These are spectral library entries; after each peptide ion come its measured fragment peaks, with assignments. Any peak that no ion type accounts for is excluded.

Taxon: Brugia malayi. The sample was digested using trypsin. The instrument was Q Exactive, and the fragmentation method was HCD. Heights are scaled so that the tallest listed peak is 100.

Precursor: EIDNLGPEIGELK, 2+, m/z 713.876
102.055	22	a1
129.102	22	y1-H2O
130.086	19	y1-NH3
147.113	25	y1
215.139	71	a2
225.123	29	b2-H2O
260.197	24	y2
284.124	26	int. GPE
446.261	33	y4
559.345	17	y5
567.277	19	b5-H2O
785.440	35	y7
842.462	100	y8
1184.616	17	y11
Est. probability: 99%

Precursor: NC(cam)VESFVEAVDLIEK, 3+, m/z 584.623
102.055	36	imm. E
120.081	100	imm. F
130.086	7	y1-NH3
143.117	14	int. AV-CO
147.112	10	y1
171.112	8	int. AV
201.123	11	int. VE-CO
207.112	11	int. SF-CO
215.102	9	int. VD
215.138	6	int. IE-CO
229.117	36	int. VE
235.107	11	int. SF
243.133	8	int. IE
258.144	36	y2-H2O
260.105	10	int. C(cam)V
275.081	44	b2
276.154	11	y2
286.138	22	int. AVD
503.191	9	b4
617.346	27	y5
716.416	25	y6
719.280	9	b6-H2O
737.287	11	b6
787.450	27	y7
916.494	44	y8
Est. probability: 99%